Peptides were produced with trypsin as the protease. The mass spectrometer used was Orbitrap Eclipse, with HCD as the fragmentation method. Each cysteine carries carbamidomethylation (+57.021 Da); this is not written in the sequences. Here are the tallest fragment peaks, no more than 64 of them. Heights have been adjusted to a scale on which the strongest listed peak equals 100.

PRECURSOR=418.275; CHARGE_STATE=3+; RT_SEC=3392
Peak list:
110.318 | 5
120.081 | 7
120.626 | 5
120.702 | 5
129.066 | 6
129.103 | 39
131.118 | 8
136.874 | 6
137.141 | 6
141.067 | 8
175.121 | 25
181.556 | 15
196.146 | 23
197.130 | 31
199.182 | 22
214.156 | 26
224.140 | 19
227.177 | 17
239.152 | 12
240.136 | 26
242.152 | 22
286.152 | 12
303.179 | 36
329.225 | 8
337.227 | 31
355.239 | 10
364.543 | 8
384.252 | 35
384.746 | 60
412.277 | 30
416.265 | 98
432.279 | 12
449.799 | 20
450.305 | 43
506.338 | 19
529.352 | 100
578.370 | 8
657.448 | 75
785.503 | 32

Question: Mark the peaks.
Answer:
  175.12 y1
  199.18 int. LL-CO
  214.16 a2
  224.14 b2-H2O
  227.18 int. LL
  242.15 b2
  286.15 y2-NH3
  303.18 y2
  329.23 y5^2+
  337.23 b3-H2O
  355.24 b3
  384.75 y6-NH3^2+
  412.28 p-H2O^3+
  416.27 y3
  449.80 y7^2+
  450.31 b4-H2O
  506.34 y8^2+
  529.35 y4
  578.37 b5-H2O
  657.45 y5
  785.50 y6

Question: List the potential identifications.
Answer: QLLLQKLLQR (confidence 99%)